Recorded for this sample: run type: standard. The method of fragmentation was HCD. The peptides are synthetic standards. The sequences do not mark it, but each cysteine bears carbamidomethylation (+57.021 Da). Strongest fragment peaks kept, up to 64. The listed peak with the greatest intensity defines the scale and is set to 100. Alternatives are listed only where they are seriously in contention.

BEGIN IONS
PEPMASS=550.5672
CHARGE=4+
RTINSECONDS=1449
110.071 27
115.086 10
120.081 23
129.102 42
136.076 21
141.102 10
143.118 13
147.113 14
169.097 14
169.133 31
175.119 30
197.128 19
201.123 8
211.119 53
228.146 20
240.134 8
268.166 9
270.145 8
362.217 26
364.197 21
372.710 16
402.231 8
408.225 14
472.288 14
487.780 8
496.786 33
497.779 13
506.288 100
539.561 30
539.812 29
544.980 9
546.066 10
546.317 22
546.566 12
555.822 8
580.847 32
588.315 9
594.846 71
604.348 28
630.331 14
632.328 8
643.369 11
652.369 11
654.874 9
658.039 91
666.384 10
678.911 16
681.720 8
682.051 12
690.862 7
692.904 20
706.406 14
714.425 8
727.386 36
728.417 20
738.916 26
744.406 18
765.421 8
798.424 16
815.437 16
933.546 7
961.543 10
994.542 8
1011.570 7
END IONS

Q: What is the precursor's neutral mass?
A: 2198.240 Da, which is the difference m/z − 1.00728 multiplied by 4.

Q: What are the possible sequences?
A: ARPLERPATPVPVAPSSRAAR (0.99)

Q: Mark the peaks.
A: [(175.119, "y1"), (744.406, "y7"), (372.710, "y7++"), (815.437, "y8"), (408.225, "y8++"), (1011.570, "y10"), (506.288, "y10++"), (555.822, "y11++"), (604.348, "y12++"), (654.874, "y13++"), (738.916, "y15++"), (544.980, "y16+++"), (658.039, "y19+++"), (228.146, "b2"), (362.217, "b6++"), (496.786, "b9++"), (594.846, "b11++"), (643.369, "b12++"), (692.904, "b13++"), (728.417, "b14++"), (630.331, "y6-NH3"), (727.386, "y7-NH3"), (364.197, "y7-NH3++"), (798.424, "y8-NH3"), (994.542, "y10-NH3"), (497.779, "y10-NH3++"), (211.119, "b2-NH3"), (706.406, "b6-NH3"), (402.231, "b7-NH3++"), (487.780, "b9-H2O++"), (546.066, "p-H2O++++"), (546.317, "p-NH3++++"), (141.102, "int. PA-CO"), (169.097, "int. PA"), (169.133, "int. PV-CO"), (197.128, "int. PV"), (268.166, "int. PVA"), (270.145, "int. PAT"), (546.566, "p-NH3++++ isotope")]

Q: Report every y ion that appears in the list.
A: y1, y7, y8, y10, y11, y12, y13, y15, y16 and y19.

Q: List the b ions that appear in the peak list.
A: b2, b6, b9, b11, b12, b13 and b14.

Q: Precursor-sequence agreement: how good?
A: Compared with the calculated m/z (550.5672), the error amounts to 0.0 ppm.